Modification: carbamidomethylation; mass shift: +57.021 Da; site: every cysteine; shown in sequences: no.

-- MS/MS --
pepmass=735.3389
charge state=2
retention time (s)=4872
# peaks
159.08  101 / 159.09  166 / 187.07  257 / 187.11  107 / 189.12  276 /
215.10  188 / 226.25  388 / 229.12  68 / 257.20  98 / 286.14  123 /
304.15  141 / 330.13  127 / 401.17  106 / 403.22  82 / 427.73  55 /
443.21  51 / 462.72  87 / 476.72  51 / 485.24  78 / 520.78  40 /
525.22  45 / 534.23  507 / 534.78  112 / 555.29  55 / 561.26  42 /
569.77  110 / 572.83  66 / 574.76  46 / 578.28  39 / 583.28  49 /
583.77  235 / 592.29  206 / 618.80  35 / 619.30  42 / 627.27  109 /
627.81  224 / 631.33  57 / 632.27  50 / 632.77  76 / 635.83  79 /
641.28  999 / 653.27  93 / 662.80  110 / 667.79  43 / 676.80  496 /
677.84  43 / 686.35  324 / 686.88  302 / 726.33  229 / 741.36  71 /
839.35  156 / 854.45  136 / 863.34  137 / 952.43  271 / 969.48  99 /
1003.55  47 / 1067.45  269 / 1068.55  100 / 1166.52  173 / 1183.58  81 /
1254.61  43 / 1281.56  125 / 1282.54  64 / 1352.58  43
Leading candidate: KKS(ph)NDWLDVDAV, 0.99
Modified residues: phosphorylation on S3; Elemental formula: C61H97N16O24P; Error: +2.3 ppm; Share of listed intensity explained: 81%; Bonds covered: 8 of 11; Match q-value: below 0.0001; Precursor neutral mass: 1468.663 Da; Order not shown by the fragments: S3-D5
Assignments: 159.08 (int(DA-CO)), 159.09 (immonium W), 187.07 (int(DA)), 187.11 (int(DV-CO)), 189.12 (y2), 215.10 (int(DV)), 229.12 (int(LD)), 257.20 (b2), 286.14 (y3-H2O), 304.15 (y3), 330.13 (int(DVD)), 401.17 (int(DVDA)), 403.22 (y4), 427.73 (b7-H3PO4++), 443.21 (int(LDVD)), 476.72 (b7++), 485.24 (b8-H3PO4++), 525.22 (b8-H2O++), 534.23 (b8++), 534.78 (b9-H3PO4++), 555.29 (b5-H3PO4), 574.76 (b9-H2O++), 583.77 (b9++), 592.29 (b10-H3PO4++), 627.81 (b11-H3PO4++), 631.33 (y6), 632.27 (b10-H2O++), 632.77 (b10-NH3++), 641.28 (b10++), 653.27 (b5), 667.79 (b11-H2O++), 676.80 (b11++), 686.35 (prec-H3PO4++), 726.33 (prec-H2O++), 741.36 (b6-H3PO4), 839.35 (b6), 854.45 (b7-H3PO4), 952.43 (b7), 969.48 (b8-H3PO4), 1067.45 (b8), 1068.55 (b9-H3PO4), 1166.52 (b9), 1183.58 (b10-H3PO4), 1254.61 (b11-H3PO4), 1281.56 (b10), 1352.58 (b11)

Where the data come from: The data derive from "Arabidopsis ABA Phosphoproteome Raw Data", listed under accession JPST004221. The sample comes from Arabidopsis thaliana. Sample details: strain: Col-0; genotype: wild type; material: root; treatment: abscisic acid (ABA); dose: 50 µM; time: 0 min; extract: phosphopeptide enrichment (HAMMOC). The peptides result from digestion with trypsin. Spectra were acquired by HCD fragmentation; the instrument was Q Exactive.